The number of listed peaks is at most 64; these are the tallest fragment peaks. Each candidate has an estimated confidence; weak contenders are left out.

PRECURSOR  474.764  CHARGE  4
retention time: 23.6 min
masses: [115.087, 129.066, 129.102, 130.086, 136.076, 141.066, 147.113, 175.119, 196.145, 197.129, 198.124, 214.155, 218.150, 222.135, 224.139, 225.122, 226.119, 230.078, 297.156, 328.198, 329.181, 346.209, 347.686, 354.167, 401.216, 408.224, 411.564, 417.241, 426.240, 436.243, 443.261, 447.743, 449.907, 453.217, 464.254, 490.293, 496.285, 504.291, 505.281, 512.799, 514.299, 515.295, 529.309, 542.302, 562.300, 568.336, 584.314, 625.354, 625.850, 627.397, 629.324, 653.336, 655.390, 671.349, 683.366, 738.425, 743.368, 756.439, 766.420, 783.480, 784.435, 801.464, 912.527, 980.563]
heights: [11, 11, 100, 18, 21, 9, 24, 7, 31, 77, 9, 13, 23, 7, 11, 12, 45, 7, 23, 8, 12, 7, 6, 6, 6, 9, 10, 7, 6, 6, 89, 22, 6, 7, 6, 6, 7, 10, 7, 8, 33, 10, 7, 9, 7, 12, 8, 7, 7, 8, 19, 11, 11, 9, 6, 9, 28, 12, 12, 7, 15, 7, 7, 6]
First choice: QLEANRLSLKNDAPQAK (99%)
Modified residues: none
Chemical formula: C80H138N26O27
Share of listed intensity explained: 57%
Bond coverage: 7 of 16
Peak labels: 129.10 = y1-H2O, 130.09 = y1-NH3, 147.11 = y1, 198.12 = int(PQ-CO), 214.16 = a2, 218.15 = y2, 222.14 = y4++, 224.14 = b2-H2O, 225.12 = b2-NH3, 226.12 = int(PQ), 230.08 = int(ND), 297.16 = int(APQ), 328.20 = y3-H2O, 329.18 = y3-NH3, 346.21 = y3, 347.69 = b6-H2O++, 354.17 = b3-NH3, 426.24 = y4-NH3, 443.26 = y4, 447.74 = b8-H2O++, 514.30 = y5, 568.34 = b10-H2O++, 625.35 = b11-H2O++, 625.85 = b11-NH3++, 629.32 = y6, 683.37 = b12-NH3++, 743.37 = y7

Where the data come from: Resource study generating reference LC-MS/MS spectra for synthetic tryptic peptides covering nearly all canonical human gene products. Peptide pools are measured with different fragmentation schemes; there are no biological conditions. The sample: run type: standard. The fragmentation method was HCD. Origin: chemical peptide synthesis.